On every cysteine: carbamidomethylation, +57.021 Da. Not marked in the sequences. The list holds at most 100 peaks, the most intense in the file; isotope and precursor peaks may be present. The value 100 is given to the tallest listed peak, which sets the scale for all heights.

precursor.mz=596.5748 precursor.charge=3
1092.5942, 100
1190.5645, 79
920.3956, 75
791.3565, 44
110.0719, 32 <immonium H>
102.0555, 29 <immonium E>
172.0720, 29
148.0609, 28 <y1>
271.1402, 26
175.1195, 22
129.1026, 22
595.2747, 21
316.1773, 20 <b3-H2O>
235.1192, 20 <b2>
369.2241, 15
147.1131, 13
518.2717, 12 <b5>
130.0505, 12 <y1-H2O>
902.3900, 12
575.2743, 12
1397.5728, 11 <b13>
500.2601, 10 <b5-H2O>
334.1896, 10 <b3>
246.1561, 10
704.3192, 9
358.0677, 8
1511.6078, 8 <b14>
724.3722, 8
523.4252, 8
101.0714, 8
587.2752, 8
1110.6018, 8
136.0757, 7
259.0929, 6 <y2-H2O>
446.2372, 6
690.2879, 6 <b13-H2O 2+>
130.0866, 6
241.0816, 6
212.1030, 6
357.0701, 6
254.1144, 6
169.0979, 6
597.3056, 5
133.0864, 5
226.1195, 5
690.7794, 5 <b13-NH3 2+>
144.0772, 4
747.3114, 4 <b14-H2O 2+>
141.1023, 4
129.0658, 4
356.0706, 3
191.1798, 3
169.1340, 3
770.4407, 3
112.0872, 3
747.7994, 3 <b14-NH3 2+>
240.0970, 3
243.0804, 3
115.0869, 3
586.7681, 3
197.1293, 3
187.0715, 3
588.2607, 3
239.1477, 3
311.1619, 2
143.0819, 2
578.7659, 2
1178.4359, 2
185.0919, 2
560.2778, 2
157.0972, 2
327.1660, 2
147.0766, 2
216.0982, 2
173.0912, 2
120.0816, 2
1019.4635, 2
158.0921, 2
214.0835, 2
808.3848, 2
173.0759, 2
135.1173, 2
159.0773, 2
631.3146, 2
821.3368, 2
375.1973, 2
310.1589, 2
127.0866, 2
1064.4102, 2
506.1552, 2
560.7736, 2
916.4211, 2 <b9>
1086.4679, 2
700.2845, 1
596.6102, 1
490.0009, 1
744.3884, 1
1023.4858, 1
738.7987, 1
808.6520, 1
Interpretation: HPVPSPEGDHDDNNEE
Estimated confidence: 0.90
PTMs: none; Formula: C72H102N22O32; Organism: Trypanosoma brucei; Observed mass: 1786.703 Da

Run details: The sample material stems from Trypanosoma brucei. Cleaved with trypsin. Measured on Q Exactive. Fragments with a clear isotope pattern were recalculated as singly charged ions.